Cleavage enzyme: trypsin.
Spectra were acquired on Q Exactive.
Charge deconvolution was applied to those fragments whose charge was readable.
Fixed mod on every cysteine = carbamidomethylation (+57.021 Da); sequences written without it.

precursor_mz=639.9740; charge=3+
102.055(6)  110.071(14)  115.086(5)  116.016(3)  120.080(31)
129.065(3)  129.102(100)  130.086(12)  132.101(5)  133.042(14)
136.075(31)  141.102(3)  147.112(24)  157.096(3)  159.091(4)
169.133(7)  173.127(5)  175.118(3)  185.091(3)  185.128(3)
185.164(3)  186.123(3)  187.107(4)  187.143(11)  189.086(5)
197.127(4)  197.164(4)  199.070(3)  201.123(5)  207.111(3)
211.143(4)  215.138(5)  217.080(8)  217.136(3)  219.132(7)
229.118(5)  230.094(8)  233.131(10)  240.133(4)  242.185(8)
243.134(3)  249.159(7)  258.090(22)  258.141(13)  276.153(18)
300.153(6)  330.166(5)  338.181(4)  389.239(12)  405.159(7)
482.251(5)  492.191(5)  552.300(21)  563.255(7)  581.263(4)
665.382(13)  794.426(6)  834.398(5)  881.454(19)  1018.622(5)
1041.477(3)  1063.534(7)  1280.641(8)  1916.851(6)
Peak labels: 147.112 is y1 | 276.153 is y2 | 389.239 is y3 | 552.300 is y4 | 665.382 is y5 | 794.426 is y6 | 881.454 is y7 | 1041.477 is y8 | 242.185 is b2 | 129.102 is y1-H2O | 130.086 is y1-NH3 | 258.141 is y2-H2O | 330.166 is int(SEI) | 405.159 is int(PCF) | 492.191 is int(PCFS) | 102.055 is immonium E | 120.080 is immonium F | 133.042 is immonium C(cam) | 136.075 is immonium Y
Proposed peptide: KIPCFSGSCSEIYLEK [near certain]
Modifications: only the fixed ones; Molecular formula: C84H132N20O27S2; Monoisotopic mass: 1916.9012 Da; Error: -0.5 ppm; Cleavages seen: 9 of 15; Neutral mass: 1916.900 Da; Residues whose order the peaks leave open: K1-I2, P3-S8